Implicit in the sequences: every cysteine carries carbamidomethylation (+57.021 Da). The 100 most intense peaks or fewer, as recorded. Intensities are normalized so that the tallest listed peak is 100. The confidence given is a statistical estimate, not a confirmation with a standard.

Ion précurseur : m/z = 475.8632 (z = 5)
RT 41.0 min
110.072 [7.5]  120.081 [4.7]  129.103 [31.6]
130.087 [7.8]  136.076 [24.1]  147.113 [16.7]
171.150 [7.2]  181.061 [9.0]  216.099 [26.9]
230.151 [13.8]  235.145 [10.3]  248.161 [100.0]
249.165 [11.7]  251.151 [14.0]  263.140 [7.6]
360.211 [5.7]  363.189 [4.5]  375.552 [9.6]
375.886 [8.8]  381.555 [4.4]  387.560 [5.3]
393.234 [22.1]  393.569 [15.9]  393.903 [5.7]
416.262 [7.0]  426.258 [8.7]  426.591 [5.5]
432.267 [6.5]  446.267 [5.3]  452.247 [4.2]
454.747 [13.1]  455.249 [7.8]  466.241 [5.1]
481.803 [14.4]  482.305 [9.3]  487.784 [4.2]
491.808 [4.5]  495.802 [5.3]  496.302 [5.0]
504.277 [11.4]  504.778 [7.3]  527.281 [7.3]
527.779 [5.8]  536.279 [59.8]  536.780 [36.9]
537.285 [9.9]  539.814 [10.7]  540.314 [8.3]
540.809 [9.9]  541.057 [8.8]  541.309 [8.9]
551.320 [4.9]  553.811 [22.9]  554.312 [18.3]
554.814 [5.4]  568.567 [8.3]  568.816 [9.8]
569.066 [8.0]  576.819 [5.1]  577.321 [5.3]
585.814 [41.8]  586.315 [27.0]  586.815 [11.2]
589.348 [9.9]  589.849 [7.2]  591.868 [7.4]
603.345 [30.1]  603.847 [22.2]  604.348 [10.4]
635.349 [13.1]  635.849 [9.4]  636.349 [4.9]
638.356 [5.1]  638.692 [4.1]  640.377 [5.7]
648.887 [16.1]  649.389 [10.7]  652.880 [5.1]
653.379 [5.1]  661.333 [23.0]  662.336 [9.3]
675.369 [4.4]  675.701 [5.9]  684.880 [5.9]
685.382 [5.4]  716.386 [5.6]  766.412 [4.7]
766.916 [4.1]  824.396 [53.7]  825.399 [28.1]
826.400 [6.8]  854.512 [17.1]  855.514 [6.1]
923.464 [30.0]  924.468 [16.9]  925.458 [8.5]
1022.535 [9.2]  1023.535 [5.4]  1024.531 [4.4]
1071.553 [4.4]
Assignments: y1+ +K (147.113); y2+ +T (248.161); y3+ +D (363.189); y7++ (454.747); y8+ +Y (1071.553); y8++ (536.279); y9++ +V (585.814); y10++ +V (635.349); y11++ +V (684.880); y12++ +Y (766.412); b2+ +SQ (216.099); b4+ +IH (466.241); b6+ +LH (716.386); b8++ +KY (504.277); b9++ +V (553.811); b10++ +V (603.345); b11++ +V (652.880); y1-H2O+ (129.103); y1-NH3+ (130.087); y2-H2O+ (230.151); int(YV-CO) (235.145); int(IH) (251.151); int(YV) (263.140); imm H (110.072); imm F (120.081); imm Y (136.076); y2+ isotope (249.165); y7++ isotope (455.249); b8++ isotope (504.778); y8++ isotope (536.780); y8++ 2nd isotope (537.285); b9++ isotope (554.312); b9++ 2nd isotope (554.814); y9++ isotope (586.315); y9++ 2nd isotope (586.815); b10++ isotope (603.847); b10++ 2nd isotope (604.348); y10++ isotope (635.849); y10++ 2nd isotope (636.349); b11++ isotope (653.379); y11++ isotope (685.382); y12++ isotope (766.916)
Putative IDs:
  SQIHLHKYVVVYFREIDTK - secure
Modified residues: none
Formula: C111H171N29O29
Calculated mass: 2374.2798 Da
Precursor error: -0.1 ppm
Cleavages seen: 12 of 18
From protein: Interleukin-17 receptor B (IL17RB, Q9NRM6)
Residues: 436-454
Neutral mass: 2374.280 Da
Order not fixed by the main ion series: S1-Q2, I3-H4, L5-H6, F13-I16

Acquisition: Organism: Homo sapiens. Digestion protease: trypsin. MS/MS fragmentation: HCD.